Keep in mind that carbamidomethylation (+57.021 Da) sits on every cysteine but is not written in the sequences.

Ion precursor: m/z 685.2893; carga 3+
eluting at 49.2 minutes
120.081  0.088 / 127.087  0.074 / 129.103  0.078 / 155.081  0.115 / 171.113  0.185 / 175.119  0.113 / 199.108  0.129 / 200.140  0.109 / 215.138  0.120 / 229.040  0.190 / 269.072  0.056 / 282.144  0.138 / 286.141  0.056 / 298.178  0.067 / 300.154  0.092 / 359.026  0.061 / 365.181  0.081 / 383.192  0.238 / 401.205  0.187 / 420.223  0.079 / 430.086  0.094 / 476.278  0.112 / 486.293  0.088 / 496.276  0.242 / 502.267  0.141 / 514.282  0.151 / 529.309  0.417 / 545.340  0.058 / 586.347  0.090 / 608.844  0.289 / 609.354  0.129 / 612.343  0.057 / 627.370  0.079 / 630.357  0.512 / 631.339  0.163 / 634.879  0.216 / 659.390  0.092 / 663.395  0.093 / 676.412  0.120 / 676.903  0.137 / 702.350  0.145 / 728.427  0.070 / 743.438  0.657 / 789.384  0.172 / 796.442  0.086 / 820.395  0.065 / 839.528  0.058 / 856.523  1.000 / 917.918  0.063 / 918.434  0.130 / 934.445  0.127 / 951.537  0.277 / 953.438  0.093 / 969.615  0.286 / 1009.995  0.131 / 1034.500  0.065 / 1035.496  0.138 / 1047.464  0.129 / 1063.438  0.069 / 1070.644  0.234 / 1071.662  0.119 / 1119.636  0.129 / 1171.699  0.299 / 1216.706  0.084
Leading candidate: SCGDQNTLMEESAEQAQR
Assignment confidence: very likely
Mods: only the fixed ones
Chemical formula: C78H128N26O35S2
Monoisotopic mass: 2052.8477 Da
Matched intensity: 8%
Backbone bonds with an ion: 6 of 17
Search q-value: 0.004
From protein: Dynamin-1 (DNM1, Q05193)
Position in protein: 707-724
Species: Homo sapiens
Termini: one end was not made by the enzyme
Labelled peaks:
* 175.119 = y(1)
* 502.267 = y(4)
* 702.350 = y(6)
* 789.384 = y(7)
* 918.434 = y(8)
* 1047.464 = y(9)

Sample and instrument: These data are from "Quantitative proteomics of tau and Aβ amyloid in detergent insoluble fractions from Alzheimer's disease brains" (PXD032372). Biological source: Homo sapiens. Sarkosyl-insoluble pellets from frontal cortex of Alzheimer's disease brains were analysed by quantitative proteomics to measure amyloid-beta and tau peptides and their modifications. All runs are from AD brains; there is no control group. The sample: material: frontal cortex; clinical group: Alzheimer's disease. Protein cleavage by trypsin. Spectra were acquired by HCD fragmentation; the instrument was Orbitrap Eclipse.